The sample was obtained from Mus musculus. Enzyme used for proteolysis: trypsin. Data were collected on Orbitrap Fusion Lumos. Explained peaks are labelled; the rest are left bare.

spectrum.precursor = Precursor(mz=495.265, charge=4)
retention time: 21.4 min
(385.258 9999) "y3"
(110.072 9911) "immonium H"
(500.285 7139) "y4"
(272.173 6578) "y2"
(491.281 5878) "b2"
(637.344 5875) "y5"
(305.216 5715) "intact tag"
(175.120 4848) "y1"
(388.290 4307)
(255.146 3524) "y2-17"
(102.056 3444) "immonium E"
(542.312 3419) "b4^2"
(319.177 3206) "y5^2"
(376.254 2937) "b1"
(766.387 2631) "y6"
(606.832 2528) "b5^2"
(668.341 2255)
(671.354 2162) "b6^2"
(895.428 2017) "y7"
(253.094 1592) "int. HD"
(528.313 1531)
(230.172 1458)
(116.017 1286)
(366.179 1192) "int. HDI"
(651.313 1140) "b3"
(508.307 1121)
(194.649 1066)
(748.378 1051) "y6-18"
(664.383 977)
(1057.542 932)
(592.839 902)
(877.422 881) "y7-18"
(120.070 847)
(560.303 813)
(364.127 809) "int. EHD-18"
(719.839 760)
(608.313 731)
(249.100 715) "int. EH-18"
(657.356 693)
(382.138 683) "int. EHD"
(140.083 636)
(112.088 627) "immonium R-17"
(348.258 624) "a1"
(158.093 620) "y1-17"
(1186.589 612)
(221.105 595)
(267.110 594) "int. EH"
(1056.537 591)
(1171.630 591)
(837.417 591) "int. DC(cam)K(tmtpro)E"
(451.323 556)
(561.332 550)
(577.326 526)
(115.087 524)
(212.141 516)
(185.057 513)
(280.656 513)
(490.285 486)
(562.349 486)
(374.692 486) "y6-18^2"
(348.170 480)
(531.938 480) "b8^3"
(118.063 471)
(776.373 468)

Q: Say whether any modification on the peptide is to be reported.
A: Yes, specifically a TMTpro tag on the N-terminus, carbamidomethylation on C3 and a TMTpro tag on K4.

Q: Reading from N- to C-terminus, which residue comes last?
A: R = arginine.

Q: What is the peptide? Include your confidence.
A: (tmtpro)-ADC(cam)K(tmtpro)EEHDIPR
P(correct): 0.99

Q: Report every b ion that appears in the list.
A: b1, b2, b3, b4, b5, b6 and b8.

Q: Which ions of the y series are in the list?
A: y1, y2, y3, y4, y5, y6 and y7.

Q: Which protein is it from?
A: Inorganic pyrophosphatase 2, mitochondrial (Ppa2, Q91VM9), residues 65 to 75.

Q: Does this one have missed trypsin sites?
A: 1: after K4.